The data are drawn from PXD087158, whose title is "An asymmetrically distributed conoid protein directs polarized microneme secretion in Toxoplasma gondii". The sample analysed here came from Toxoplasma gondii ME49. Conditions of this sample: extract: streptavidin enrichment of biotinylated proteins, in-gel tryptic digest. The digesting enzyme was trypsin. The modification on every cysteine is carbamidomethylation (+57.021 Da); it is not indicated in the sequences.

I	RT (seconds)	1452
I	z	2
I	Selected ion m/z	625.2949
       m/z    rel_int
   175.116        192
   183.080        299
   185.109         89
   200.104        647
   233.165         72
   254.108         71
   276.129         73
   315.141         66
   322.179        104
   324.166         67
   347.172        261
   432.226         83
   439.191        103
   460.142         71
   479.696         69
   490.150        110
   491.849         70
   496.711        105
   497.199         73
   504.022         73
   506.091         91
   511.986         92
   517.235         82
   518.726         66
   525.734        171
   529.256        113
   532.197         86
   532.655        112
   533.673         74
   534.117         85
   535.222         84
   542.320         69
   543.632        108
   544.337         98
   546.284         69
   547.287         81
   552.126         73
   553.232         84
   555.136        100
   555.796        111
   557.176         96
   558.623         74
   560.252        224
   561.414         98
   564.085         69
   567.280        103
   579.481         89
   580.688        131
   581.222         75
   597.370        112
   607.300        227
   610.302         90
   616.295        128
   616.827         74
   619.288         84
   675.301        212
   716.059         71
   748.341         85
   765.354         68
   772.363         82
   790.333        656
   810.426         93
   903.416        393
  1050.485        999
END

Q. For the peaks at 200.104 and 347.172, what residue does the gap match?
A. The peaks are 147.068 apart, matching phenylalanine (F) with residue mass 147.068.

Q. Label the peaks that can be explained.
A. 175.116 (y1 +R) | 432.226 (y3 +EQ) | 675.301 (y5 +DQ) | 790.333 (y6 +D) | 903.416 (y7 +L) | 1050.485 (y8 +F) | 200.104 (b2 +AQ) | 347.172 (b3 +F) | 517.235 (y8-NH3²⁺) | 183.080 (b2-NH3) | 616.295 (precursor-H2O²⁺)

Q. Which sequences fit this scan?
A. {"AQFLDDQEQR": "99%"}

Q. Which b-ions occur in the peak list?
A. b2 and b3.